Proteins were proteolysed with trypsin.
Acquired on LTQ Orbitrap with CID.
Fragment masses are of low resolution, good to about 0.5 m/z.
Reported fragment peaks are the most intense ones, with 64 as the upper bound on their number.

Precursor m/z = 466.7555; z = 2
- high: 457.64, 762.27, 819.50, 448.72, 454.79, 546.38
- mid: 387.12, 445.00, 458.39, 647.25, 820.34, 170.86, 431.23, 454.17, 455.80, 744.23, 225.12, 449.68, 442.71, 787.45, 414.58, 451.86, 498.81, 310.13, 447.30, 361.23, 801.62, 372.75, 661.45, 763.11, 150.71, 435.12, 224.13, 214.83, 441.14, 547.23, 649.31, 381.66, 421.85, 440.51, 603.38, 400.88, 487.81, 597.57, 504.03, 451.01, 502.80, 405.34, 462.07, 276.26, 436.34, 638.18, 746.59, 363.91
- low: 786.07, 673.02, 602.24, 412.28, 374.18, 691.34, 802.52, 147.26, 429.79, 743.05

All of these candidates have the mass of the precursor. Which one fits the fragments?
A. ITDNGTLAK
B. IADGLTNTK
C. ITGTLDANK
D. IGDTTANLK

D
Matching b and y ions: 6 for A, 3 for B, 8 for C and 13 for D.

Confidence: high
Peaks accounted for:
y3: 374.18
y4: 445.00
y5: 546.38
y6: 647.25
y7: 762.27
y8: 819.50
b2: 170.86
b4: 387.12
y7-18: 744.23
precursor-18^2: 457.64
y5 M+1: 547.23
y7 M+1: 763.11
y8 M+1: 820.34